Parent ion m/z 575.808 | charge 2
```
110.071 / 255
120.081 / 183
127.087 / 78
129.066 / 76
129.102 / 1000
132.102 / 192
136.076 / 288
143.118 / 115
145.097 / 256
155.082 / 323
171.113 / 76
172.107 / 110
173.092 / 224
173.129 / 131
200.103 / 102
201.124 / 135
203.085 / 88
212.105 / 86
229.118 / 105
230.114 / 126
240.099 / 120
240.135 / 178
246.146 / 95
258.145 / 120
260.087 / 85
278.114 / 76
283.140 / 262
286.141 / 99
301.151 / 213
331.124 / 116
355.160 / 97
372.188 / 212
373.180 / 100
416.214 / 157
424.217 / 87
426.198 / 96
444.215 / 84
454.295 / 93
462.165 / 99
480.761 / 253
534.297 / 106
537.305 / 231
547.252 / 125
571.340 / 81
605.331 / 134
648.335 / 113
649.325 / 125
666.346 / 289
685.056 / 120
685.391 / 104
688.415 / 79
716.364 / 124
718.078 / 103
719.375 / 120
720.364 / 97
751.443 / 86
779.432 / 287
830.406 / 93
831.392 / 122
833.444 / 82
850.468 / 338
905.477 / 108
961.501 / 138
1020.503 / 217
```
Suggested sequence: ATQALEKYNI, firm, 99%
Modifications: none | Elemental formula: C51H83N13O17 | Theoretical neutral mass: 1149.6030 Da | Intensity explained: 51% | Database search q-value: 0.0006 | Residues the ladder does not order: A1-T2, K7-Y8
Assigned peaks:
132.102  y1
136.076  immonium Y
145.097  a2
155.082  b2-18
172.107  int. QA-28
173.092  b2
200.103  int. QA
212.105  int. TQ-18
229.118  y2-17
230.114  int. TQ
240.135  int. EK-18
246.146  y2
258.145  int. EK
278.114  int. YN
283.140  b3-18
301.151  b3
355.160  b4-17
372.188  b4
480.761  y8-18^2+
534.297  int. LEKY
537.305  y4
648.335  y5-18
649.325  y5-17
666.346  y5
779.432  y6
833.444  y7-17
850.468  y7
905.477  b8
961.501  y8-17

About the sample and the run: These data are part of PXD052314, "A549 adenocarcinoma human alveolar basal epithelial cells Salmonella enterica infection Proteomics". Species listed for the study: Escherichia coli and Homo sapiens. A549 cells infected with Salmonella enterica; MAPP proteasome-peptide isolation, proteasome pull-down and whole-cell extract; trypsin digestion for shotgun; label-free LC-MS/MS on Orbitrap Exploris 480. Sample conditions: strain: A549; material: cells. The spectra come from peptides that were not subjected to protease digestion. Tandem mass spectra were obtained on Orbitrap Exploris 480 by means of HCD fragmentation.